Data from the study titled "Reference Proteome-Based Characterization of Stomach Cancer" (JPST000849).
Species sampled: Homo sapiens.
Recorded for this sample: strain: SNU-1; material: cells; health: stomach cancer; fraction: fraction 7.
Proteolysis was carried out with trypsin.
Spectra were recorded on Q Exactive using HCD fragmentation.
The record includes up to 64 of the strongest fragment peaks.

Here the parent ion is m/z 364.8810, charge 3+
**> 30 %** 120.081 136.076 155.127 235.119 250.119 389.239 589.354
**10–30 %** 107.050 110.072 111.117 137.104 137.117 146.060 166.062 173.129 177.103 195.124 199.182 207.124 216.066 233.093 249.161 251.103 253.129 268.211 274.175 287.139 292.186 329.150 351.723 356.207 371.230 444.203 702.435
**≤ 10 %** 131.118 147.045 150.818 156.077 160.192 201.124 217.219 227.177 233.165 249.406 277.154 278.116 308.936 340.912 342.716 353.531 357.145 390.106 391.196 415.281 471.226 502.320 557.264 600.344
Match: NYLLSLPHK[+8.0142]
Confidence: 99%
Molecular formula: C45[13C]6H81N11[15N]2O13; Calculated mass: 1091.6219 Da; Error: -0.6 ppm; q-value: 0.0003; Protein: Mitogen-activated protein kinase 1 (MAPK1, P28482); Order not fixed by the main ion series: N1-Y2
Matched peaks: 155.127 [y1] | 292.186 [y2] | 389.239 [y3] | 195.124 [y3 2+] | 502.320 [y4] | 589.354 [y5] | 702.435 [y6] | 351.723 [y6 2+] | 278.116 [b2] | 391.196 [b3] | 137.117 [y1-H2O] | 274.175 [y2-H2O] | 371.230 [y3-H2O] | 342.716 [y6-H2O 2+] | 250.119 [a2] | 110.072 [imm. H] | 136.076 [imm. Y]